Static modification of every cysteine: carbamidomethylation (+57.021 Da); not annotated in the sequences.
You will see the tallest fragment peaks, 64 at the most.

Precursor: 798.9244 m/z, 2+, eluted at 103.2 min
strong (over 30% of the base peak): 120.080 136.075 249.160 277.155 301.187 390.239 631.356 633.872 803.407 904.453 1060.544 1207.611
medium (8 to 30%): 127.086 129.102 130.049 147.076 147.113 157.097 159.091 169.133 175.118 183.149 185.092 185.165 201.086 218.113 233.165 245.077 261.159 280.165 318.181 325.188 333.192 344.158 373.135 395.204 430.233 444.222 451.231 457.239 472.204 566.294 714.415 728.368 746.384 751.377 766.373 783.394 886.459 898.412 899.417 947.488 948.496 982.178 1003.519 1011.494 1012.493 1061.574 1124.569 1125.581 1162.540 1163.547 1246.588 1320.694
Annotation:
147.113: y1
333.192: y2
631.356: y5
746.384: y6
803.407: y7
904.453: y8
1003.519: y9
1060.544: y10
1207.611: y11
1320.694: y12
277.155: b2
390.239: b3
129.102: y1-H2O
444.222: y3-NH3
249.160: a2
157.097: int(GV)
233.165: int(LF-CO)
261.159: int(LF)
318.181: int(LFG)
120.080: imm. F
136.075: imm. Y
159.091: imm. W
Interpretation: LYLFGVTGN[+0.9840]GLQWK
Probability correct: 98%
Modified residues: deamidation on N9
Molecular formula: C77H113N17O20
Calculated monoisotopic mass: 1595.8348 Da
Error: -0.3 ppm
Matched intensity: 56%
Backbone bonds with an ion: 10 of 13
Species: Pisum sativum
Precursor neutral mass: 1595.834 Da
Residues the ladder does not order: L1-Y2, G10-Q12

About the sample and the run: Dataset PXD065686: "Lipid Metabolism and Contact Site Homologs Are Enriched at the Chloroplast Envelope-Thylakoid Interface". Species of origin: Lathyrus oleraceus. The protease here was trypsin. Recorded on Orbitrap Eclipse.